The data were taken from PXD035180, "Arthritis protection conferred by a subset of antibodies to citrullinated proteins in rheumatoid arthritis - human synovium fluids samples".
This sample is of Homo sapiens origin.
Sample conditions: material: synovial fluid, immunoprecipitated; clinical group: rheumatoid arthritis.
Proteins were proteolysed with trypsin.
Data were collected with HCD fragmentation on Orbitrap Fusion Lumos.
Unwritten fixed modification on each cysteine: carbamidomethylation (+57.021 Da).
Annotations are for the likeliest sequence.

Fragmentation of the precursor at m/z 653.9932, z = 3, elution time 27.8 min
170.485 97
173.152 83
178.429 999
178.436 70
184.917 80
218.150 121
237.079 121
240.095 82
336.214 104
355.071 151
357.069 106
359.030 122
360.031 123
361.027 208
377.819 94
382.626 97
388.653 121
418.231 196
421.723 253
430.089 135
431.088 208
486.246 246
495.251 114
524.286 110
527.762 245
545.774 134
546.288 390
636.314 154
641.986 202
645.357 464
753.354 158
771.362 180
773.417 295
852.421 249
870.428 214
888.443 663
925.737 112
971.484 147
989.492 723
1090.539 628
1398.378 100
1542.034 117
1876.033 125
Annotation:
y9	989.49
y8	888.44
y10	1090.54
y6	645.36
y5	546.29
y7	773.42
b9-H2O	852.42
b10++	486.25
b11-H2O++	527.76
b9	870.43
y4	418.23
b8	771.36
b8-H2O	753.35
b10	971.48
y10++	545.77
y2	218.15
y9++	495.25
b5-H2O	524.29
Match: EGKQVGS(+27.99)GVTTDQVQAEAK 0.85
PTMs: formylation on S7
Molecular formula: C80H134N24O33
Precursor error: +1.7 ppm
Cleavages seen: 9 of 18
Observed mass: 1958.958 Da
Stretches of unproven order: E1-G8, A16-E17, A18-K19